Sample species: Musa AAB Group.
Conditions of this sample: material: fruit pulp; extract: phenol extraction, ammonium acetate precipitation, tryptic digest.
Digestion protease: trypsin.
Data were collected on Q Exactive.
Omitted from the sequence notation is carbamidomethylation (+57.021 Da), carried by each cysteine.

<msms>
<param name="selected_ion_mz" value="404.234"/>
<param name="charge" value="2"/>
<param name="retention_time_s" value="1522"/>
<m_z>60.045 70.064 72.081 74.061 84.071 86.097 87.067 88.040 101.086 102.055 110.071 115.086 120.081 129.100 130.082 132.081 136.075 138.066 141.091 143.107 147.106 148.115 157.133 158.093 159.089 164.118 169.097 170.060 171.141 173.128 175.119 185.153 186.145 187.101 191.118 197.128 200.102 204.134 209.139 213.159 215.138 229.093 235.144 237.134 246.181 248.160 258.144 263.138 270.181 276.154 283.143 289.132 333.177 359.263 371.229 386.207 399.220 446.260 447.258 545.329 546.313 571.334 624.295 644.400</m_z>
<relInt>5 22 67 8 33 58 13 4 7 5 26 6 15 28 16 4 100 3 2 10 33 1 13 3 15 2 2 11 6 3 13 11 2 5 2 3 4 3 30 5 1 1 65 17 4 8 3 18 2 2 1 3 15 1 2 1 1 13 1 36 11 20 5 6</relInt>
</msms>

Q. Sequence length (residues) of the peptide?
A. A total of 7 residues.

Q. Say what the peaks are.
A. 276.15 [y2 +EK]; 333.18 [y3 +G]; 446.26 [y4 +L]; 545.33 [y5 +V]; 644.40 [y6 +V]; 263.14 [b2 +YV]; 258.14 [y2-H2O]; 235.14 [a2]; 213.16 [VL internal]; 270.18 [VLG internal]; 72.08 [Imm-V]; 86.10 [Imm-L/I]; 102.06 [Imm-E]; 136.08 [Imm-Y]

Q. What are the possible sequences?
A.
1. YVVLGEK	95%

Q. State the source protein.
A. ATP synthase subunit gamma, mitochondrial (GSMUA_225190.1, A0A804KGR8, Musa acuminata), residues 145 to 151 (other genes whose proteins hold it: 1).

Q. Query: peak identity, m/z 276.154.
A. The peak at m/z 276.154 belongs to y2, i.e. the last 2 residues (EK), charge 1+.

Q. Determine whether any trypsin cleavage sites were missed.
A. Missed cleavages: none.